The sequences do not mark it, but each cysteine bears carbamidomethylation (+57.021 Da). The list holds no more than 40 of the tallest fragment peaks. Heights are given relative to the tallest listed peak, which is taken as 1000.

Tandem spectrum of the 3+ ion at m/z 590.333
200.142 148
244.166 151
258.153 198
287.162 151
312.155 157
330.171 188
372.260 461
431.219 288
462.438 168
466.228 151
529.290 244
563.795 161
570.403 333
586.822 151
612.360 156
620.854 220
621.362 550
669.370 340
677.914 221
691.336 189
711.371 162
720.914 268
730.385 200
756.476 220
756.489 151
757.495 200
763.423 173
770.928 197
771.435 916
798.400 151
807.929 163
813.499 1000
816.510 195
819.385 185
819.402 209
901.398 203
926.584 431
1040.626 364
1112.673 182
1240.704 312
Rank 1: NITSIEANLGWVVKPK (confidence 0.99)
Formula: C81H133N21O23; Calculated mass: 1767.9883 Da; Intensity explained: 51%; Bond coverage: 10 of 15; Organism: Candidatus Lokiarchaeum; Neutral mass: 1767.977 Da; Residues the ladder does not order: N1-I2, S4-I5, E6-A7, P15-K16
Ions assigned: y7 = 813.499 | y14++ = 771.435 | y3 = 372.260 | y8 = 926.584 | y9 = 1040.626 | y5 = 570.403 | y11 = 1240.704 | y13++ = 720.914 | y11++ = 620.854 | y6 = 756.476 | b14++ = 763.423 | b7-H2O = 711.371 | b3-NH3 = 312.155 | y2 = 244.166 | a2 = 200.142

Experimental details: The sample material stems from Candidatus Lokiarchaeum ossiferum. Sample conditions: material: formaldehyde-crosslinked cell lysate; treatment: anti-Lokiactin antibody pull-down; extract: immunoprecipitation, on-bead digest. Digestion protease: trypsin. Note that the instrument was timsTOF HT.